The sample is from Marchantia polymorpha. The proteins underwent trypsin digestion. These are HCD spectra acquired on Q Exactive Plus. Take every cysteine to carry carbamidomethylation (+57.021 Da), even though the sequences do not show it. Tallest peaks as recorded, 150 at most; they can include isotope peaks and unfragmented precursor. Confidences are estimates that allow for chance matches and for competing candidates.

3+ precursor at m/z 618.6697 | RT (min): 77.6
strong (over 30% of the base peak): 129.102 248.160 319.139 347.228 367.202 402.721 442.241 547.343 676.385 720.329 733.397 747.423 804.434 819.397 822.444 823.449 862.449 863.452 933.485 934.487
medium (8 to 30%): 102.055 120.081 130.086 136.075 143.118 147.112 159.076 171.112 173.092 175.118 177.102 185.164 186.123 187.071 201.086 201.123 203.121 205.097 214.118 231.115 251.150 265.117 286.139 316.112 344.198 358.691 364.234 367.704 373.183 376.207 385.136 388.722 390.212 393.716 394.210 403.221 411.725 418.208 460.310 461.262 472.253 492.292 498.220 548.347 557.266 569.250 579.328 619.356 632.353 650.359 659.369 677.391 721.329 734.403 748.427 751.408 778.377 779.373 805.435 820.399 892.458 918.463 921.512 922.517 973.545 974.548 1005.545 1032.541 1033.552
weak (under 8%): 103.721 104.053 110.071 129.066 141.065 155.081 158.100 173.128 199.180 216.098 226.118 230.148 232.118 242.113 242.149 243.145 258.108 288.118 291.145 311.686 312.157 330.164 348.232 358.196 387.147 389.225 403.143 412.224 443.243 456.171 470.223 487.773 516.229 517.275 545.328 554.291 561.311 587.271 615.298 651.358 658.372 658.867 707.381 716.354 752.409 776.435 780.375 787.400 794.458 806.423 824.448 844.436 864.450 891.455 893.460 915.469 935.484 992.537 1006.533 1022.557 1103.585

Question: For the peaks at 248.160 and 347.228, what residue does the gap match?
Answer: The match is valine (V): gap 99.068, residue mass 99.068.

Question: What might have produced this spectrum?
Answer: LHLQSATAVADAESIVTK, very high, 99%

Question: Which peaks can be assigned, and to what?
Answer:
822.444 b8
933.485 y9
862.449 y8
733.397 b7-H2O
804.434 b8-H2O
402.721 b8-H2O++
747.423 y7
248.160 y2
676.385 y6
547.343 y5
347.228 y3
934.487 y9 iso1
367.202 b7-H2O++
863.452 y8 iso1
823.449 b8 iso1
129.102 y1-H2O
751.408 b7
187.071 AD internal
921.512 b9
147.112 y1
251.150 b2
403.221 b8-H2O++ iso1
650.359 b6
143.118 AV-CO internal
734.403 b7-H2O iso1
805.435 b8-H2O iso1
159.076 SA internal
171.112 AV internal
748.427 y7 iso1
376.207 b7++
411.725 b8++
364.234 b3
461.262 b9++
102.055 immonium E
460.310 y4
492.292 b4
367.704 b7-H2O++ iso1
201.123 SI internal
677.391 y6 iso1
548.347 y5 iso1
579.328 b5
632.353 b6-H2O
130.086 y1-NH3
201.086 AE internal
286.139 VAD internal
173.092 AT internal
316.112 DAE internal
922.517 b9 iso1
258.108 ADA internal
752.409 b7 iso1
288.118 AES internal
141.065 SA-H2O internal
110.071 immonium H
403.143 DAES internal
864.450 y8 iso2
155.081 AT-H2O internal
1103.585 y11
554.291 b11++
915.469 y9-H2O
824.448 b8 iso2
658.372 y6-H2O
935.484 y9 iso2
561.311 b5-H2O
348.232 y3 iso1
230.148 y2-H2O
412.224 b8++ iso1
216.098 QS internal
173.128 SI-CO internal
330.164 ESI internal
651.358 b6 iso1
844.436 y8-H2O
487.773 b10-H2O++
242.149 LQ internal
387.147 ADAE internal
312.157 ESI-H2O internal

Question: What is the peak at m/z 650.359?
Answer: m/z 650.359 is b6: the first 6 residues (LHLQSA), charge 1+.

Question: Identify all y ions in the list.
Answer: y1, y2, y3, y4, y5, y6, y7, y8, y9 and y11.